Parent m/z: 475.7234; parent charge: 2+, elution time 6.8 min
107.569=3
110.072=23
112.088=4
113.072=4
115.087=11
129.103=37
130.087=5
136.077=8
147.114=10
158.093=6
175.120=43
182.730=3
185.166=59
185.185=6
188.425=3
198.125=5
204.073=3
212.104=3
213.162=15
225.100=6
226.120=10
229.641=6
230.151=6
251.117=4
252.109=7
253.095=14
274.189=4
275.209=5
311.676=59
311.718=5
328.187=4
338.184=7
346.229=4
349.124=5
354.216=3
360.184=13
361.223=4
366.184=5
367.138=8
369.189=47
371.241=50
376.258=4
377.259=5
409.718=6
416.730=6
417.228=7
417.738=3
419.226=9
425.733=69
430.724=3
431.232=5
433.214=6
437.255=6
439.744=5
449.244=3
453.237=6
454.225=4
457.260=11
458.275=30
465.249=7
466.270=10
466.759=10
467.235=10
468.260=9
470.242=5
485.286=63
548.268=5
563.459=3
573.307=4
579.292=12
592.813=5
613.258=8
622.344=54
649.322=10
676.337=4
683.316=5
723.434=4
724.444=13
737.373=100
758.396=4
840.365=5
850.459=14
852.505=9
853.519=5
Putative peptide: [Gln->pyro-Glu]-QRTDEYR
Confidence in the match: leaning, 75%
Neutral mass: 949.432 Da
Fragment matches: 369.189 -> b3+ | 175.120 -> y1+ | 136.077 -> imm Y | 613.258 -> b5+ | 338.184 -> y2+ | 158.093 -> y1-NH3+ | 112.088 -> imm R-NH3 | 251.117 -> b2-NH3+
Looks chimeric with: VLDHNPVR [z=2] - 213.162 -> b2+ | 274.189 -> y2+ | 328.187 -> b3+ | 371.241 -> y3+ | 485.286 -> y4+ | 579.292 -> b5+ | 622.344 -> y5+ | 676.337 -> b6+ | 737.373 -> y6+ | 850.459 -> y7+

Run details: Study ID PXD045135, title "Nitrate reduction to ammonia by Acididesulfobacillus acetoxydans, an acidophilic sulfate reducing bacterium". Sample organism: Acididesulfobacillus acetoxydans. The sample: strain: DSM 29876; material: cells; medium: anoxic basal medium with glycerol and yeast extract; time: mid-exponential phase; treatment: nitrate as electron acceptor (20 mM nitrate). Proteins were cut into peptides with trypsin. The instrument in this experiment was Orbitrap Exploris 480; ions were fragmented by HCD.